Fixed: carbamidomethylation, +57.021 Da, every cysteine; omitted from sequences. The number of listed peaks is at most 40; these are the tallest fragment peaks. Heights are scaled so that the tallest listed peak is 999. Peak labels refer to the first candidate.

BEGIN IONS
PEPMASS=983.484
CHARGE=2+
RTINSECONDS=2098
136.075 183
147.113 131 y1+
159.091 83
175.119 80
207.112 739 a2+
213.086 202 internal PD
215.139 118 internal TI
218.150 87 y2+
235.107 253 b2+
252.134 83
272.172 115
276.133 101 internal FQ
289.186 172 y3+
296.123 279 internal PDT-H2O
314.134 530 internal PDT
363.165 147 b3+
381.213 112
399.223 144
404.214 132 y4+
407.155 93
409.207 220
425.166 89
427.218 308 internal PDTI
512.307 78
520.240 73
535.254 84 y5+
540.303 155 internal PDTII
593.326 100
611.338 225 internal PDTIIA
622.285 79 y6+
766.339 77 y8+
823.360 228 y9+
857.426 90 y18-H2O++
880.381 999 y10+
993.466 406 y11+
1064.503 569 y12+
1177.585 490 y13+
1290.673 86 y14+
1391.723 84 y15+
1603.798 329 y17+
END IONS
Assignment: SFQPDTIIAIGGGSSMDAAK (confidence 99%)
PTMs: none | Share of listed intensity explained: 83% | Order not shown by the fragments: S1-F2, P4-D5, G13-S14

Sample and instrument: The peptides result from digestion with trypsin. Tandem mass spectra were obtained on Q Exactive by means of HCD fragmentation.